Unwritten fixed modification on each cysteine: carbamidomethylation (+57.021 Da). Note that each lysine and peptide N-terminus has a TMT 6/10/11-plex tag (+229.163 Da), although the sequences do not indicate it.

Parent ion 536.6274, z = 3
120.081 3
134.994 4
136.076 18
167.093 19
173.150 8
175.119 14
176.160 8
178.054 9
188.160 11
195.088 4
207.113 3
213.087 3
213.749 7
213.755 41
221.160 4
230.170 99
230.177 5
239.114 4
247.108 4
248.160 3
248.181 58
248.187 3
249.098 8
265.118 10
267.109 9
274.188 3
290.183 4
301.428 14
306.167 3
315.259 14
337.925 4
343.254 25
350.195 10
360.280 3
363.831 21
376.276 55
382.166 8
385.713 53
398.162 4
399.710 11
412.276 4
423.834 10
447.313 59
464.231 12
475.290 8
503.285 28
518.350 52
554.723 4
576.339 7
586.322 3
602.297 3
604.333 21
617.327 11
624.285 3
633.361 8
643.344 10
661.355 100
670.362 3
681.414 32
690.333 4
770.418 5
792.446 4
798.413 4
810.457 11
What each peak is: 376.276 [y1 +K], 447.313 [y2 +A], 518.350 [y3 +A], 681.414 [y4 +Y], 810.457 [y5 +E], 343.254 [b1 +L], 503.285 [b2 +C], 604.333 [b3 +T], 661.355 [b4 +G], 798.413 [b5 +H], 399.710 [b5++], 464.231 [b6++ +E], 792.446 [y5-H2O], 586.322 [b3-H2O], 643.344 [b4-H2O], 315.259 [a1], 475.290 [a2], 576.339 [a3], 633.361 [a4], 770.418 [a5], 167.093 [internal GH-CO], 195.088 [internal GH], 239.114 [internal HE-CO], 249.098 [internal HE-H2O], 267.109 [internal HE], 136.076 [immonium Y], 230.170 [whole tag]
Top candidate: LCTGHEYAAK (99%)
Elemental formula: C65[13C]8H116N16[15N]2O20S | Theoretical neutral mass: 1606.8543 Da | Bonds covered: 9 of 9 | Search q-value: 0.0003 | Source protein: Calcium/calmodulin-dependent protein kinase type II subunit beta (Camk2b, P28652) | Taxon: Mus musculus | Residues the ladder does not order: none

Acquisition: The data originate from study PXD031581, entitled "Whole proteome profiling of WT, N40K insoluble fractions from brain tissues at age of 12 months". The sample under study is from Mus musculus. Sample conditions: run type: fraction series; material: hippocampus; time: 12 months of age; extract: RIPA-insoluble fraction (8 M urea, 2% SDS); tmt mix: wild type and N40K transgenic; fraction: 15. Digestion protease: trypsin. The measurements used Q Exactive HF as the mass spectrometer and HCD for fragmentation.